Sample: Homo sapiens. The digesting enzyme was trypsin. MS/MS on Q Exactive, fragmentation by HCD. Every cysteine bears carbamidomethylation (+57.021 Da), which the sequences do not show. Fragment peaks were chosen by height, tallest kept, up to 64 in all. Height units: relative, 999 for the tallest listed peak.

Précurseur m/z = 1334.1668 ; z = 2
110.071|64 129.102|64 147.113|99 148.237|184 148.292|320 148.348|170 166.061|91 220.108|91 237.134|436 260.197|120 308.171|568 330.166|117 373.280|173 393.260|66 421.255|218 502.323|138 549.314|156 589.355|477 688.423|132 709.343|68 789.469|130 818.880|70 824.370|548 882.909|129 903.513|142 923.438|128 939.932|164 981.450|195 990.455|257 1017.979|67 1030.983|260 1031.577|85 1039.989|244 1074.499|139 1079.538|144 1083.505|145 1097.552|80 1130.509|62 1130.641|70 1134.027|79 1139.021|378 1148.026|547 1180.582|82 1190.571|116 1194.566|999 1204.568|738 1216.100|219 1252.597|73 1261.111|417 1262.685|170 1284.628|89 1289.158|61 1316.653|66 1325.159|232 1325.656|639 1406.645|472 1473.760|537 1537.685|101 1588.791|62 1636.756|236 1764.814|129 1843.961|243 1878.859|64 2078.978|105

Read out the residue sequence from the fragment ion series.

The precursor has m/z 1334.1668 and charge 2+, which gives a neutral mass of 2666.319 Da.

From the C-terminus, the y series, with water plus one proton (19.018) as its origin:
y1 147.113: +128.095 = K
y2 260.197: +113.084 = L/I
y3 373.280: +113.083 = L/I
y4 502.323: +129.043 = E
y5 589.355: +87.032 = S
y6 688.423: +99.068 = V
y7 789.469: +101.046 = T
y8 903.513: +114.044 = N
y9 1031.577: +128.064 = Q
y10 1130.641: +99.064 = V
y 1473.760: +343.119 = an unread stretch
y 1588.791: +115.031 = D
y 1843.961: +255.170 = maybe R + V; order not shown
Difference between MH+ and the last y ion: 823.37 = an unread stretch

b series from the N-terminal end, starting value H+ (1.007):
b2 237.134: +236.127 = maybe H + V; order not shown
b3 308.171: +71.037 = A
b4 421.255: +113.084 = L/I
b5 549.314: +128.059 = Q
b6 709.343: +160.029 = C(+57.02)
b7 824.370: +115.027 = D
b8 923.438: +99.068 = V
b9 1079.538: +156.100 = R
b10 1194.566: +115.028 = D
b12 1406.645: +212.079 = maybe D + P; order not shown
b13 1537.685: +131.040 = M
b14 1636.756: +99.071 = V
b15 1764.814: +128.058 = Q
b16 1878.859: +114.045 = N
b18 2078.978: +200.119 = maybe L/I + S, or T + V; order not shown

From these steps alone: {236.127}ALQCDVRD{212.079}MVQNTVSELLK. Each L may be isoleucine.

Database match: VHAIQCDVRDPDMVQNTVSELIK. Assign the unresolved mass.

The gap of 236.127 is VH, calculated 236.127.
The gap of 212.079 is PD, calculated 212.080.
Total: 2666.316 Da calculated, 2666.319 Da from the precursor.

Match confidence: very strong, 99%
Matched peaks: 110.07: H immonium | 129.10: y1-H2O | 147.11: y1 | 237.13: b2 | 260.20: y2 | 308.17: b3 | 330.17: int(SEL) | 373.28: y3 | 393.26: a4 | 421.26: b4 | 502.32: y4 | 549.31: b5 | 589.36: y5 | 688.42: y6 | 709.34: b6 | 789.47: y7 | 818.88: b14^2 | 824.37: b7 | 882.91: b15^2 | 903.51: y8 | 923.44: b8 | 939.93: b16^2 | 981.45: b17-H2O^2 | 990.46: b17^2 | 1030.98: b18-H2O^2 | 1031.58: y9 | 1039.99: b18^2 | 1074.50: b19-H2O^2 | 1079.54: b9 | 1083.51: b19^2 | 1130.64: y10 | 1139.02: b20-H2O^2 | 1148.03: b20^2 | 1180.58: y20^2 | 1194.57: b10 | 1204.57: b21^2 | 1216.10: y21^2 | 1252.60: b22-NH3^2 | 1261.11: b22^2 | 1284.63: y22^2 | 1325.16: prec-H2O^2 | 1325.66: prec-NH3^2 | 1406.65: b12 | 1473.76: y13 | 1537.69: b13 | 1588.79: y14 | 1636.76: b14 | 1764.81: b15 | 1843.96: y16 | 1878.86: b16 | 2078.98: b18